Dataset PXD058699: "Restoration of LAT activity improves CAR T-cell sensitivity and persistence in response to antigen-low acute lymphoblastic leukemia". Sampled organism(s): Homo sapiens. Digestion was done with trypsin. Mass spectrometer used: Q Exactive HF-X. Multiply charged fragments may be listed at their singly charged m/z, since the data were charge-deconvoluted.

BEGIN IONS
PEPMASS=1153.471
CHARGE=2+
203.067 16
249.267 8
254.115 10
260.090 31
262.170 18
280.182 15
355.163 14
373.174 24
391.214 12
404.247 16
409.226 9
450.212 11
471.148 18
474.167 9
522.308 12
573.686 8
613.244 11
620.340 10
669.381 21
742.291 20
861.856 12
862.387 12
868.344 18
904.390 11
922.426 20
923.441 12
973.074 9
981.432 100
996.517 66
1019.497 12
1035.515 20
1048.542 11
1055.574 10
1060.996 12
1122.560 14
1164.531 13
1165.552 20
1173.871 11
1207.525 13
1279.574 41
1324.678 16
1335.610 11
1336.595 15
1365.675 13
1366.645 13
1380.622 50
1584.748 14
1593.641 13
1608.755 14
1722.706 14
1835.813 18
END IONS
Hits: {"GSAPHSESDLPEQEEEILGS(ph)D": "90%"}
PTMs: phosphorylation on S20 | Chemical formula: C91H141N24O44P | Calculated monoisotopic mass: 2304.9271 Da | Matched intensity: 36% | Bond coverage: 7 of 20 | Source protein: SRSF protein kinase 1 (SRPK1, Q96SB4)
Labelled peaks: 471.15: y4+, 450.21: b5+, 868.34: b9+, 981.43: b10+, 1207.53: b12+, 1593.64: b15+, 1722.71: b16+, 861.86: b16++, 1835.81: b17+, 203.07: y2-H3PO4+, 260.09: y3-H3PO4+, 373.17: y4-H3PO4+, 355.16: PEQ internal, 613.24: PEQEE internal, 742.29: PEQEEE internal